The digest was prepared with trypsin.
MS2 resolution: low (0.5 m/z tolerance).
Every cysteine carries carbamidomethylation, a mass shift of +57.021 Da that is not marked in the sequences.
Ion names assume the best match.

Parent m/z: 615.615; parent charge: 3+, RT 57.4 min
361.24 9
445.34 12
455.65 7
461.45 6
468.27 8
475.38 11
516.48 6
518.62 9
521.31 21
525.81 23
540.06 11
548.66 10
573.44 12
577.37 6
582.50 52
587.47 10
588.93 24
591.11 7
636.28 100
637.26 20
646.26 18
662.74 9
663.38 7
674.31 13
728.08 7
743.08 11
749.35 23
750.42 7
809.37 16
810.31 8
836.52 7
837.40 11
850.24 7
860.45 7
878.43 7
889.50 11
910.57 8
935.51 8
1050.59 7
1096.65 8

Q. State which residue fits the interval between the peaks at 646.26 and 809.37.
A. The two peaks differ by 163.11; this matches tyrosine (Y), residue mass 163.06.

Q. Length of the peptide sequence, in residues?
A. 15 residues.

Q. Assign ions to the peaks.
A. y2 at 361.24, b8++ at 455.65, y7++ at 468.27, b9-H2O++ at 475.38, y8++ at 518.62, y3 at 521.31, b10++ at 548.66, y4 at 636.28, y4 iso1 at 637.26, b6 at 646.26, b12++ at 662.74, b13++ at 743.08, y5 at 749.35, y5 iso1 at 750.42, b7 at 809.37, b7 iso1 at 810.31, y6-H2O at 860.45, y6 at 878.43, b8 at 910.57, y7 at 935.51, b10 at 1096.65

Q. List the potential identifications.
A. KGTDIMYTGT[Formyl]LDCWR, good, 90%

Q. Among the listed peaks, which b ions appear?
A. b6, b7, b8, b10, b12 and b13.

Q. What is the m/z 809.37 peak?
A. What appears at m/z 809.37 is b7, namely the first 7 residues (KGTDIMY), charge 1+.

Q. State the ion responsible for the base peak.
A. m/z 636.28 corresponds to y4, i.e. the last 4 residues (DCWR), charge 1+.